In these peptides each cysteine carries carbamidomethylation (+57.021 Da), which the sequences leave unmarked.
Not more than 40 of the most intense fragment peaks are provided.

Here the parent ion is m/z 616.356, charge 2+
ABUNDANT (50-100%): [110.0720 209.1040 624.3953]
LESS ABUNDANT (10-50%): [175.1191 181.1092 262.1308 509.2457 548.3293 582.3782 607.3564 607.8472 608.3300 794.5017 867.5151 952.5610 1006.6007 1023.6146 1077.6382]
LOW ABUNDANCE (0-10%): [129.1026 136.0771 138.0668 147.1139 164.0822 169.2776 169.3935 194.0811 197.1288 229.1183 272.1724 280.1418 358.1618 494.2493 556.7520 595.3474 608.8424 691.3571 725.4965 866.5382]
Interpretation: HAASAAVPVRPR
ID confidence: 99%
Runners-up: none close
Modifications: none
Elemental formula: C53H90N20O14
Calculated mass: 1230.6945 Da
Intensity explained: 69%
Protein match: Cyclin-I2 (CCNI2, Q6ZMN8)
Location: 68-79
Taxon: Homo sapiens
Neutral mass: 1230.697 Da
Residues the ladder does not order: H1-A2, S4-A5, P8-R10
What each peak is: 209.1040 -> b(2), 624.3953 -> y(5), 110.0720 -> Imm-H, 1023.6146 -> y(10), 607.3564 -> prec-H2O²⁺, 181.1092 -> a(2), 262.1308 -> b(3)-H2O, 607.8472 -> prec-NH3²⁺, 509.2457 -> b(6), 952.5610 -> y(9), 175.1191 -> y(1), 794.5017 -> y(7), 197.1288 -> internal VP, 272.1724 -> y(2), 280.1418 -> b(3)

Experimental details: Derived from Homo sapiens. Fragmentation | HCD.